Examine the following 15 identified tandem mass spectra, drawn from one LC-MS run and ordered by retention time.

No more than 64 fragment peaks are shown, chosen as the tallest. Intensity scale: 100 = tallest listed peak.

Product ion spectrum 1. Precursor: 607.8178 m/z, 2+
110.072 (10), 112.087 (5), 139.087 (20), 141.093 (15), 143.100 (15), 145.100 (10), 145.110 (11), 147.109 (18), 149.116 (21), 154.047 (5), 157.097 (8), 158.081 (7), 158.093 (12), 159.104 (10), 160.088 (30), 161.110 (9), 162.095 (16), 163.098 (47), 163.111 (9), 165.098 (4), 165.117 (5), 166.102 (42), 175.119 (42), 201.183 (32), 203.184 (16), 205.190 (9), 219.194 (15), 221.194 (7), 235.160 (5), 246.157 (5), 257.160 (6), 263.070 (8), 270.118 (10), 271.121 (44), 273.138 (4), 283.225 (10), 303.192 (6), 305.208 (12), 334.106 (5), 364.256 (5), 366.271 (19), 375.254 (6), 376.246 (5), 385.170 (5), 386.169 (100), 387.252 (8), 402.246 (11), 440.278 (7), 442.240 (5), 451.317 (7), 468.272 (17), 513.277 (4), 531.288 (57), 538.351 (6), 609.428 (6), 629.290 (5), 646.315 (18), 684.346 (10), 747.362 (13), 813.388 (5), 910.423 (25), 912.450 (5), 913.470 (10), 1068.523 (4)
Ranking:
#1 [+304.2054]-YTN[+0.9840]EQVR	99%
Precursor neutral mass: 1213.621 Da
Matched peaks: 112.09 -> R-NH3 immonium, 158.09 -> y1-NH3, 175.12 -> y1, 257.16 -> y2-NH3, 402.25 -> y3, 440.28 -> a1, 468.27 -> b1, 513.28 -> y4-H2O, 531.29 -> y4, 629.29 -> y5-NH3, 646.32 -> y5, 684.35 -> b3, 747.36 -> y6, 813.39 -> b4

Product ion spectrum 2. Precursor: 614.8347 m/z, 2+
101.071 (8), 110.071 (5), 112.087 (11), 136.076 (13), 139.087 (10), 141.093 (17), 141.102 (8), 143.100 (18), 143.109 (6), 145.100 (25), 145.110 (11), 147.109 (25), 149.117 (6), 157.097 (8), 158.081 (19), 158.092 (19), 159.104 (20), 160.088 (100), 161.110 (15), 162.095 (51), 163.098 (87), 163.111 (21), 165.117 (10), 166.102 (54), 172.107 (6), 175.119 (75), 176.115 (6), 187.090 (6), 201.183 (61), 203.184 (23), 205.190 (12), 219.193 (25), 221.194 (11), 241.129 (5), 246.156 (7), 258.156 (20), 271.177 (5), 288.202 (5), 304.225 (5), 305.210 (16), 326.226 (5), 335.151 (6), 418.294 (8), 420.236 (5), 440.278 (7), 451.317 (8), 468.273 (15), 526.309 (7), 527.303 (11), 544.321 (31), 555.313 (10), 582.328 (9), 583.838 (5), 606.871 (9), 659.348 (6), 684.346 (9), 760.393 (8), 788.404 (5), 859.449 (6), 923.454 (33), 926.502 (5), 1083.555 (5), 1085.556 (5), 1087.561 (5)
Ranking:
#1 [+304.2054]-YTDQQLR as its M+1 isotope	95%
Precursor neutral mass: 1227.655 Da (M+1 peak)
Matched peaks: 101.07 -> Q immonium, 112.09 -> R-NH3 immonium, 136.08 -> Y immonium, 158.09 -> y1-NH3, 175.12 -> y1, 271.18 -> y2-NH3, 288.20 -> y2, 305.21 -> whole tag, 440.28 -> a1, 468.27 -> b1, 526.31 -> y4-H2O, 544.32 -> y4, 659.35 -> y5, 684.35 -> b3, 760.39 -> y6

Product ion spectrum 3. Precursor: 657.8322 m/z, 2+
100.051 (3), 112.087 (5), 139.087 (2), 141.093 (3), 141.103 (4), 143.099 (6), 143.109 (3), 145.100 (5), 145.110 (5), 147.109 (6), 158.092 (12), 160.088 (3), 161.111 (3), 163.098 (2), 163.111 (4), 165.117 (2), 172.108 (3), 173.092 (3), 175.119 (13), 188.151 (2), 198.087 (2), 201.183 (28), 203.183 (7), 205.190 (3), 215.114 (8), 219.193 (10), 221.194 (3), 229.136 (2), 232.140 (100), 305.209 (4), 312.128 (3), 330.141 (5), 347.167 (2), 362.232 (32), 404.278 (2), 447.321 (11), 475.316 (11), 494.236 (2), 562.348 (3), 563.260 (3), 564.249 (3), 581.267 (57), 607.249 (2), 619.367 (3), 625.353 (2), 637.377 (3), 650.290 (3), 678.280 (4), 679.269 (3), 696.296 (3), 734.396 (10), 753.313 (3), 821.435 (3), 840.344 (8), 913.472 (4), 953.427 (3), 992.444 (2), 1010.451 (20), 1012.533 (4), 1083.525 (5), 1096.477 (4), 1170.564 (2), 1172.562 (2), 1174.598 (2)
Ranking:
#1 [+304.2054]-GISGN[+0.9840]SFDGR	99%
Precursor neutral mass: 1313.650 Da
Matched peaks: 112.09 -> R-NH3 immonium, 158.09 -> y1-NH3, 175.12 -> y1, 215.11 -> y2-NH3, 232.14 -> y2, 305.21 -> whole tag, 330.14 -> y3-NH3, 347.17 -> y3, 362.23 -> b1, 447.32 -> a2, 475.32 -> b2, 494.24 -> y4, 562.35 -> b3, 563.26 -> y5-H2O, 581.27 -> y5, 619.37 -> b4, 678.28 -> y6-H2O, 679.27 -> y6-NH3, 696.30 -> y6, 734.40 -> b5, 753.31 -> y7, 821.44 -> b6, 840.34 -> y8, 953.43 -> y9, 1083.53 -> b8

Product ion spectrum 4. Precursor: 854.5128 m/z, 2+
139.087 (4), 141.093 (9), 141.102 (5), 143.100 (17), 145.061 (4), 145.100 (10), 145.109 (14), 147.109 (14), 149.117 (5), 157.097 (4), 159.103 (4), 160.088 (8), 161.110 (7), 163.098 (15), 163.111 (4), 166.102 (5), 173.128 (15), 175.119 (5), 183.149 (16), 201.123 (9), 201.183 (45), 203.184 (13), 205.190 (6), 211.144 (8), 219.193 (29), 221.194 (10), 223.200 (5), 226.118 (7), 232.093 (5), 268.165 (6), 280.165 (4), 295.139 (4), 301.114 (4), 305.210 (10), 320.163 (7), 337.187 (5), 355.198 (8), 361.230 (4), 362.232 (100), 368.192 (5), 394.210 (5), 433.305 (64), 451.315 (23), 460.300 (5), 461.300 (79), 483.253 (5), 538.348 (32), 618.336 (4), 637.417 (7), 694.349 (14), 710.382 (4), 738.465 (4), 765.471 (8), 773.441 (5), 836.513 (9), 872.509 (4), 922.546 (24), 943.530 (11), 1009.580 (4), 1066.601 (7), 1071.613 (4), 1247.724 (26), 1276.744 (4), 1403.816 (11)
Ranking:
#1 [+304.2054]-GVPGASVAAGVSK[+304.2054]	99%
Precursor neutral mass: 1707.011 Da
Matched peaks: 157.10 -> int(GV), 226.12 -> int(PGA), 305.21 -> whole tag, 362.23 -> b1, 433.31 -> a2, 451.32 -> y1, 461.30 -> b2, 483.25 -> int(PGASVA), 538.35 -> y2, 637.42 -> y3, 765.47 -> y5, 773.44 -> b6, 836.51 -> y6, 872.51 -> b7, 1071.61 -> b10, 1247.72 -> y11

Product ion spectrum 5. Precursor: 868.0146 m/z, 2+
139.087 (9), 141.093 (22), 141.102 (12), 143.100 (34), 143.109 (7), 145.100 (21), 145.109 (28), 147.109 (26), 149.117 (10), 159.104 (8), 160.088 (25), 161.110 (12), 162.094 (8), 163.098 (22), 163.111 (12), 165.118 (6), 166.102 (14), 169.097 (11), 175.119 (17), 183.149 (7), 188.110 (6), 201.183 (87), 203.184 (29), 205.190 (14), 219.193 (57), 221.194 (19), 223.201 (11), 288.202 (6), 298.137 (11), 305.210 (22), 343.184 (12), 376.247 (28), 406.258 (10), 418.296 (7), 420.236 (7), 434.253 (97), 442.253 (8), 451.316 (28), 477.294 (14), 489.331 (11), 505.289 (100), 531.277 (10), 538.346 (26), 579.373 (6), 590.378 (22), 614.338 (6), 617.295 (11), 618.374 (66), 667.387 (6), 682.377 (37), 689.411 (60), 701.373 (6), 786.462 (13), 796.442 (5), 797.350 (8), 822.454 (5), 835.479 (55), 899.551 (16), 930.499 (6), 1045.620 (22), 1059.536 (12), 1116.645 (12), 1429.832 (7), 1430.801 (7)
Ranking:
#1 [+304.2054]-EAIAPIPAESK[+304.2054] as its M+1 isotope	99%
Precursor neutral mass: 1734.015 Da (M+1 peak)
Matched peaks: 141.10 -> int(AP-CO), 169.10 -> int(AP), 298.14 -> int(PAE), 305.21 -> whole tag, 406.26 -> a1, 434.25 -> b1, 451.32 -> y1, 477.29 -> a2, 505.29 -> b2, 538.35 -> y2, 590.38 -> a3, 618.37 -> b3, 667.39 -> y3, 689.41 -> b4, 786.46 -> b5, 835.48 -> y5, 899.55 -> b6, 1045.62 -> y7, 1116.65 -> y8

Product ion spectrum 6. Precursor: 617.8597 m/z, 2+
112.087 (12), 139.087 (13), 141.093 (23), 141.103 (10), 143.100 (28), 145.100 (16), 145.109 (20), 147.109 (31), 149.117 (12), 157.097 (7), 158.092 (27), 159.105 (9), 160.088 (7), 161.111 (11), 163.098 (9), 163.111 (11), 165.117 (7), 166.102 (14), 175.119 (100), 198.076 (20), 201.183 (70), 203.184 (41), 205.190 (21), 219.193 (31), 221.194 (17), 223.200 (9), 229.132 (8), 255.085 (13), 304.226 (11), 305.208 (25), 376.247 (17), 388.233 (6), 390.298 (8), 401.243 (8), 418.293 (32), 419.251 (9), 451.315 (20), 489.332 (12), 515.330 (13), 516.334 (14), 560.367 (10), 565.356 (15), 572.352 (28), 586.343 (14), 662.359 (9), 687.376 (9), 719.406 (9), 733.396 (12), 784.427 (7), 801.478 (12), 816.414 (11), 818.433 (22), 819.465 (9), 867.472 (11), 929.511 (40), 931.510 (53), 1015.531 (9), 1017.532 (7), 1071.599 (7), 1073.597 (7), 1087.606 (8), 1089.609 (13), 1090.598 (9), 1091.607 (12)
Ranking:
#1 [+304.2054]-LEDAIAAAR as its M+1 isotope	99%
Precursor neutral mass: 1233.705 Da (M+1 peak)
Matched peaks: 112.09 -> R-NH3 immonium, 158.09 -> y1-NH3, 175.12 -> y1, 229.13 -> y2-NH3, 305.21 -> whole tag, 388.23 -> y4, 390.30 -> a1, 418.29 -> b1, 572.35 -> y6, 662.36 -> b3, 687.38 -> y7, 733.40 -> b4, 816.41 -> y8

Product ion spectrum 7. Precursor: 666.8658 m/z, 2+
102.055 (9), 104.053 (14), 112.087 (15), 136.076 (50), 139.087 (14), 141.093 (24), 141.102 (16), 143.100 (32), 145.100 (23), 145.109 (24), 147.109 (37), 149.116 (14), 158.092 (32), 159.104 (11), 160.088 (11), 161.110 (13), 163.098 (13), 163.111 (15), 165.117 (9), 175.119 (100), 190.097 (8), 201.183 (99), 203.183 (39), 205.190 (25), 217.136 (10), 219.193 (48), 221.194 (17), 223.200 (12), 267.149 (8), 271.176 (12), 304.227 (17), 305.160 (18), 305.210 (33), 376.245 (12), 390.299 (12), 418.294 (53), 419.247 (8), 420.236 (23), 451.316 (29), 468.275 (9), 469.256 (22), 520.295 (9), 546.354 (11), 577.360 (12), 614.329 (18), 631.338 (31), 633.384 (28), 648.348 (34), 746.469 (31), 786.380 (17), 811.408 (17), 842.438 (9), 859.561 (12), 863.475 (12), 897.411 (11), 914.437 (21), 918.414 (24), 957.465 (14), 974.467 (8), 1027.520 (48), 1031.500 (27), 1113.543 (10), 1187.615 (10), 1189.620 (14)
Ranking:
#1 [+304.2054]-LQSTEFFR as its M+1 isotope	95%
Precursor neutral mass: 1331.717 Da (M+1 peak)
Matched peaks: 102.06 -> E immonium, 112.09 -> R-NH3 immonium, 158.09 -> y1-NH3, 175.12 -> y1, 305.16 -> y2-NH3, 305.21 -> whole tag, 390.30 -> a1, 418.29 -> b1, 469.26 -> y3, 546.35 -> b2, 633.38 -> b3, 786.38 -> y6, 863.48 -> b5, 897.41 -> y7-NH3, 914.44 -> y7

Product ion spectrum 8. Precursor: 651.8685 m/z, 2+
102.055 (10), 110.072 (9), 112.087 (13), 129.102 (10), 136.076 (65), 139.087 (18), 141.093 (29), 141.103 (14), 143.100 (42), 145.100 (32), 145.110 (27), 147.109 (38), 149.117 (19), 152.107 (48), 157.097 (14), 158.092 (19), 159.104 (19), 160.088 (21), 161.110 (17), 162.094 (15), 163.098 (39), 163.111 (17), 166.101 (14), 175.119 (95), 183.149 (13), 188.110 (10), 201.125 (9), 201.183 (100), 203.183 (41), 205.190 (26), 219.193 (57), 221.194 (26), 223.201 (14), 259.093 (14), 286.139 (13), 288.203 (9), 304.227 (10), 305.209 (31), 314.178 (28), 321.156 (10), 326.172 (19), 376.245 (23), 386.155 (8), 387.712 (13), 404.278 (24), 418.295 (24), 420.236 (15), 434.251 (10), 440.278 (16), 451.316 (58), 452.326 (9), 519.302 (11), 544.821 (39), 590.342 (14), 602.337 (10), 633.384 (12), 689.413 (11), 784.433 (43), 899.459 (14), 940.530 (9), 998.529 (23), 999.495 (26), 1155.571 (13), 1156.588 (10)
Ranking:
#1 [+304.2054]-VN[+0.9840]AVLYYR	99%
Precursor neutral mass: 1301.722 Da
Matched peaks: 112.09 -> R-NH3 immonium, 136.08 -> Y immonium, 158.09 -> y1-NH3, 175.12 -> y1, 286.14 -> int(N[+0.9840]AV), 321.16 -> y2-NH3, 404.28 -> b1, 519.30 -> b2, 590.34 -> b3, 689.41 -> b4, 784.43 -> y6, 899.46 -> y7

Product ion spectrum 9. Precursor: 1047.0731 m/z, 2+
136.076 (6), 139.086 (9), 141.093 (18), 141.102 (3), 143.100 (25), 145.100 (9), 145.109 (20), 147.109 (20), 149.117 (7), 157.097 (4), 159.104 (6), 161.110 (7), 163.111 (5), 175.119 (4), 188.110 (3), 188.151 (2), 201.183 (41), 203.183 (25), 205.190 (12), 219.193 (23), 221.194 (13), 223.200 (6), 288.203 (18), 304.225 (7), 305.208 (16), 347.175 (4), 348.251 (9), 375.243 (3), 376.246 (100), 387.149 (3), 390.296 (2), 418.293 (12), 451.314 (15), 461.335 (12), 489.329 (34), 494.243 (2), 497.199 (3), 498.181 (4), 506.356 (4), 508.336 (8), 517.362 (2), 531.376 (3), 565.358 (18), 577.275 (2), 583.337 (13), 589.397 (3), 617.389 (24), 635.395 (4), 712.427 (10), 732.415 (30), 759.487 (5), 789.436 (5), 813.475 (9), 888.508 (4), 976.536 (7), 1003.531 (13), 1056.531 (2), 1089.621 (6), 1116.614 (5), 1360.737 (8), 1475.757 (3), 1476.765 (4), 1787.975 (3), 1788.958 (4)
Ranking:
#1 [+304.2054]-AIQN[+0.9840]GVDIYTFGGK[+304.2054] as its M+1 isotope	90%
Precursor neutral mass: 2092.132 Da (M+1 peak)
Matched peaks: 136.08 -> Y immonium, 157.10 -> int(GV), 305.21 -> whole tag, 348.25 -> a1, 376.25 -> b1, 387.15 -> int(N[+0.9840]GVD), 451.31 -> y1, 461.34 -> a2, 489.33 -> b2, 508.34 -> y2, 565.36 -> y3, 589.40 -> a3, 617.39 -> b3, 712.43 -> y4, 732.42 -> b4, 789.44 -> b5, 813.48 -> y5, 888.51 -> b6, 976.54 -> y6, 1003.53 -> b7, 1089.62 -> y7, 1116.61 -> b8, 1360.74 -> y10, 1475.76 -> y11, 1476.77 -> y11 iso1

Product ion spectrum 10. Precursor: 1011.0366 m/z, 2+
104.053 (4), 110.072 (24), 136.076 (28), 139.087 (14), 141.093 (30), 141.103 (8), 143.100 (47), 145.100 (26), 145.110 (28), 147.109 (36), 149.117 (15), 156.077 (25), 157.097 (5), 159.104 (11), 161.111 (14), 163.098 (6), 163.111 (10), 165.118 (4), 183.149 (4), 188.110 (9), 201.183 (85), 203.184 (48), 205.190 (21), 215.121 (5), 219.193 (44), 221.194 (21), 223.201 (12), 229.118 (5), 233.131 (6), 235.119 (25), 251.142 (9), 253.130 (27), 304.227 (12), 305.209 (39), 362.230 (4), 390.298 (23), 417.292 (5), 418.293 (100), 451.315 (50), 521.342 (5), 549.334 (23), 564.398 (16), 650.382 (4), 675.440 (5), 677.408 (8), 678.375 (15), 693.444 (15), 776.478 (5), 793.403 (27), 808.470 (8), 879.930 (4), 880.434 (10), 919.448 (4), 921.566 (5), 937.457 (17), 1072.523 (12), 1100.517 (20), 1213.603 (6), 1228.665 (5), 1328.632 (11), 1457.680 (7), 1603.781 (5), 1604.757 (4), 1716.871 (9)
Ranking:
#1 [+304.2054]-IMEDSGYIDELK[+304.2054]	99%
Precursor neutral mass: 2020.059 Da
Matched peaks: 104.05 -> M immonium, 136.08 -> Y immonium, 305.21 -> whole tag, 390.30 -> a1, 418.29 -> b1, 451.32 -> y1, 521.34 -> a2, 549.33 -> b2, 564.40 -> y2, 650.38 -> a3, 675.44 -> y3-H2O, 678.38 -> b3, 693.44 -> y3, 793.40 -> b4, 808.47 -> y4, 880.43 -> b5, 919.45 -> b6-H2O, 921.57 -> y5, 937.46 -> b6, 1072.52 -> a7, 1100.52 -> b7, 1213.60 -> b8, 1228.67 -> y8, 1328.63 -> b9, 1457.68 -> b10, 1603.78 -> y11

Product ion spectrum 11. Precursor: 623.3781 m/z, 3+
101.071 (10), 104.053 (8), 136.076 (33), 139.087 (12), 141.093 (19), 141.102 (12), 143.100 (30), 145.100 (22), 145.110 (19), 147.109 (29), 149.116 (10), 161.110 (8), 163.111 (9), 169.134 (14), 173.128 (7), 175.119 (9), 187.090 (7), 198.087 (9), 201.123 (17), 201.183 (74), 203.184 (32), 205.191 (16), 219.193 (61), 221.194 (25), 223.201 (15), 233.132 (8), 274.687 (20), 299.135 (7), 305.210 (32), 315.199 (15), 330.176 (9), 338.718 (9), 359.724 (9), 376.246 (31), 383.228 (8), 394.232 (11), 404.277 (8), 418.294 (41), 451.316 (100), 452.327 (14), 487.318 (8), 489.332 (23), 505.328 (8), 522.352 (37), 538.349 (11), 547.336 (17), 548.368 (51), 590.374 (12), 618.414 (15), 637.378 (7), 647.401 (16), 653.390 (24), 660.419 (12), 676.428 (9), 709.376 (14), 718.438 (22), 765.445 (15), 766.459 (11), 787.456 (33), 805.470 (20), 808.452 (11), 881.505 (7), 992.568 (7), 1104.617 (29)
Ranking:
#1 [+304.2054]-LSLM[+15.9949]LNVIDPK[+304.2054] as its M+1 isotope	99%
Precursor neutral mass: 1867.112 Da (M+1 peak)
Matched peaks: 104.05 -> M immonium, 274.69 -> y2^2+, 305.21 -> whole tag, 418.29 -> b1, 451.32 -> y1, 487.32 -> b2-H2O, 505.33 -> b2, 548.37 -> y2, 618.41 -> b3, 765.45 -> b4, 992.57 -> b6

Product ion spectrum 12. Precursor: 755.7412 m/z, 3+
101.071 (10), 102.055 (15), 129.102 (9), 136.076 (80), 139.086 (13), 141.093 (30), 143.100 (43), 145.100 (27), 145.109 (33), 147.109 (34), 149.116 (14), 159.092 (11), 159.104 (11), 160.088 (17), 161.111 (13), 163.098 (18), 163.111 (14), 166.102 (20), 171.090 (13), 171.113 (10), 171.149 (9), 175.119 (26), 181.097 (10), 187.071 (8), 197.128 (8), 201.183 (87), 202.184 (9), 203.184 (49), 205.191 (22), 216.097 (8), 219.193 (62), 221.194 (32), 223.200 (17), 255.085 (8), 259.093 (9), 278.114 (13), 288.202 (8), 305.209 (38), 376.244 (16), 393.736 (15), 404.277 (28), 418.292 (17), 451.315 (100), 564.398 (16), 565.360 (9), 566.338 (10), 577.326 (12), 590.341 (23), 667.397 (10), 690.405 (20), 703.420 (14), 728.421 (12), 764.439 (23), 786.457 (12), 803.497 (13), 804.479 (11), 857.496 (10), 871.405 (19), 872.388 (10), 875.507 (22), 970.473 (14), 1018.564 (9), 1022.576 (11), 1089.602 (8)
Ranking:
#1 [+304.2054]-VADLTAFYNAEPTDK[+304.2054] as its M+2 isotope	95%
Precursor neutral mass: 2264.202 Da (M+2 peak)
Matched peaks: 102.06 -> E immonium, 136.08 -> Y immonium, 305.21 -> whole tag, 404.28 -> b1, 451.32 -> y1, 566.34 -> y2, 590.34 -> b3, 703.42 -> b4, 764.44 -> y4, 786.46 -> b5-H2O, 804.48 -> b5, 857.50 -> b6-H2O, 875.51 -> b6, 1022.58 -> b7

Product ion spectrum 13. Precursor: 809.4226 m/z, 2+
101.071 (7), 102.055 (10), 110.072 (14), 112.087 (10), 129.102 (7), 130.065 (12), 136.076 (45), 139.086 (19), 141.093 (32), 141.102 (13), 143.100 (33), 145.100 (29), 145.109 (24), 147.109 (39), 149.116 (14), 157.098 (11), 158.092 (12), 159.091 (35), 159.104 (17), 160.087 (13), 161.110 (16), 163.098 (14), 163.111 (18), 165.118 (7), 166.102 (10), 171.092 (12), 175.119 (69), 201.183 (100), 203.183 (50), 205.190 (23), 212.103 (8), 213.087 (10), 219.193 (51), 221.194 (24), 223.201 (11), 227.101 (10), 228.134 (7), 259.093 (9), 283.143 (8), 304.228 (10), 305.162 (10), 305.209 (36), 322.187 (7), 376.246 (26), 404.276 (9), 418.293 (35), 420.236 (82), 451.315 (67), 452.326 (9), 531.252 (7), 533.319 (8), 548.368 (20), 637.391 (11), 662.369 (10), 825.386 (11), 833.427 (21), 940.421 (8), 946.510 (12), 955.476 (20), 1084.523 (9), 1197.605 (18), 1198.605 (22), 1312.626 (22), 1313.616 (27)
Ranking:
#1 [+304.2054]-DIEGNLWYFR as its M+1 isotope	99%
Precursor neutral mass: 1616.831 Da (M+1 peak)
Matched peaks: 102.06 -> E immonium, 112.09 -> R-NH3 immonium, 136.08 -> Y immonium, 158.09 -> y1-NH3, 159.09 -> W immonium, 175.12 -> y1, 305.16 -> y2-NH3, 322.19 -> y2, 420.24 -> b1, 533.32 -> b2, 662.37 -> b3, 833.43 -> b5, 946.51 -> b6, 955.48 -> y7, 1084.52 -> y8, 1197.61 -> y9, 1198.61 -> y9 iso1

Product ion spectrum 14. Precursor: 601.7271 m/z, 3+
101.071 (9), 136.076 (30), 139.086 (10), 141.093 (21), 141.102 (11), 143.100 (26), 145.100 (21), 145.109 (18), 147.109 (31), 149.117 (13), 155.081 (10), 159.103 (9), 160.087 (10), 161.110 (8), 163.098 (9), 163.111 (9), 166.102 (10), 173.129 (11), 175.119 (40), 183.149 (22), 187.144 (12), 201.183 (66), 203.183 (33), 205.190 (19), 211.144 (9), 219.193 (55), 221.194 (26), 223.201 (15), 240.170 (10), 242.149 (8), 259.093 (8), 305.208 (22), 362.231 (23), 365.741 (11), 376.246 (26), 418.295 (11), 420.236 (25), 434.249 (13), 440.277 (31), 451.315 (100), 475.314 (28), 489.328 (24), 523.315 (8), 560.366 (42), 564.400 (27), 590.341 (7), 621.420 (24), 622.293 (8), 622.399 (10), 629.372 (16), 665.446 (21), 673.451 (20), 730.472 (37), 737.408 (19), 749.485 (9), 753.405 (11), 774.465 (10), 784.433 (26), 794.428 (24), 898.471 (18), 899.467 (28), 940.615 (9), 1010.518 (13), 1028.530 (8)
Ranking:
#1 [+304.2054]-ALAIGPILQGLK[+304.2054] as its M+1 isotope	99%
Precursor neutral mass: 1802.159 Da (M+1 peak)
Matched peaks: 101.07 -> Q immonium, 242.15 -> int(AIG), 376.25 -> b1, 451.32 -> y1, 489.33 -> b2, 560.37 -> b3, 564.40 -> y2, 621.42 -> y3, 673.45 -> b4, 730.47 -> b5, 749.49 -> y4, 940.62 -> b7

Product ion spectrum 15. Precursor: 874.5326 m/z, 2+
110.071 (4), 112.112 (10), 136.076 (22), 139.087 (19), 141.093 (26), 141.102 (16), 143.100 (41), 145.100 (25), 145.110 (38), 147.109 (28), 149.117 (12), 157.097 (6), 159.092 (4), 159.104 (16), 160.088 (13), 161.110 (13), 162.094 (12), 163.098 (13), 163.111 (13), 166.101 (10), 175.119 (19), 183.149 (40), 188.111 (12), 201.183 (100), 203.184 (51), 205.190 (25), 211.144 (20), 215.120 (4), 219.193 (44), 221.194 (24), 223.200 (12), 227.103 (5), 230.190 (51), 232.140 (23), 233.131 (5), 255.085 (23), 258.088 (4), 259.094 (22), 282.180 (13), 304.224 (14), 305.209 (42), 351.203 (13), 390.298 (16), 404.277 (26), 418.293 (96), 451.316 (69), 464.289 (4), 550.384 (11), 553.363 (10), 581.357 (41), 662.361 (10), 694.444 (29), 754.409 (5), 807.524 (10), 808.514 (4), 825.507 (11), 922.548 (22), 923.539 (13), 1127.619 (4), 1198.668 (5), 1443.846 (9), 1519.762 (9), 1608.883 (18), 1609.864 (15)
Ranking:
#1 [+304.2054]-LYLLDFGAVK[+304.2054] as its M+1 isotope	99%
Precursor neutral mass: 1747.051 Da (M+1 peak)
Matched peaks: 136.08 -> Y immonium, 305.21 -> whole tag, 390.30 -> a1, 418.29 -> b1, 451.32 -> y1, 550.38 -> y2, 553.36 -> a2, 581.36 -> b2, 694.44 -> b3, 807.52 -> b4, 825.51 -> y5, 922.55 -> b5

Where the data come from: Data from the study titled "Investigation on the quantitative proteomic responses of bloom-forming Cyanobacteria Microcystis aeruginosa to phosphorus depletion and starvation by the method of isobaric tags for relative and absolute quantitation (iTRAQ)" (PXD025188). The biological source of the sample is Microcystis aeruginosa. Cells ground in liquid nitrogen, TCA/acetone precipitation, SDT lysis, FASP trypsin digestion, 8-plex iTRAQ labelling, pooled, SCX fractionation into 15 fractions, C18 nanoLC-MS/MS (60 min) on Q Exactive, positive mode, top-10 HCD. Experimental condition: strain: FACHB-905; material: cells; medium: BG-11 with varied phosphorus; time: 7 days; mixed conditions: phosphorus 5.4 mg/L (2 replicates), 0.054 mg/L (3 replicates), 0 mg/L (3 replicates); fraction: SCX fraction 5. The enzyme used for digestion was trypsin. Acquired on Q Exactive HF with HCD.